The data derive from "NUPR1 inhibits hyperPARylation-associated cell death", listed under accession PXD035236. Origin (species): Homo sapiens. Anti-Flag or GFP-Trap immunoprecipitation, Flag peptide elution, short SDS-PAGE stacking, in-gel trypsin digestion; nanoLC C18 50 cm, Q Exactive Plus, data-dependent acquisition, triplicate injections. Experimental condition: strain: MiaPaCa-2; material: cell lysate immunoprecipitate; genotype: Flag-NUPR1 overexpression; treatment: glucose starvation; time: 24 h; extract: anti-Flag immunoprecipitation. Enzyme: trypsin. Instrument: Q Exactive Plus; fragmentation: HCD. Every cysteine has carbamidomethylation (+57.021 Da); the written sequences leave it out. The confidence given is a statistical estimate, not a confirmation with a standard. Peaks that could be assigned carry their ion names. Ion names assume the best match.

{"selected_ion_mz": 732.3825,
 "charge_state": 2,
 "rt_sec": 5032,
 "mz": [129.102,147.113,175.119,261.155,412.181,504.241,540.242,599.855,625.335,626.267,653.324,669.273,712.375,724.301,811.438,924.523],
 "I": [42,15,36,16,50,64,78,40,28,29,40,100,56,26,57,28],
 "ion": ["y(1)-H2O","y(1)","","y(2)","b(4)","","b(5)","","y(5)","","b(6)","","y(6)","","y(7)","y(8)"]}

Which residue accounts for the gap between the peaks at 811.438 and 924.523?
For a gap of 113.085, the match is leucine or isoleucine (L/I), with residue mass 113.084.

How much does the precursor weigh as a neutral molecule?
A neutral mass of 1462.750 Da follows from (m/z − 1.00728) × 2.

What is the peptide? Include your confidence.
#1 [Gln->pyro-Glu]-QTAQQIVSHVQNK | 99%

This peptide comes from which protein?
Constitutive coactivator of PPAR-gamma-like protein 1 (FAM120A, Q9NZB2), residues 117 to 129.

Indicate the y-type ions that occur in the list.
y1, y2, y5, y6, y7 and y8.

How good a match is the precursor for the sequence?
Against the calculated m/z of 732.3837, the error is -1.6 ppm.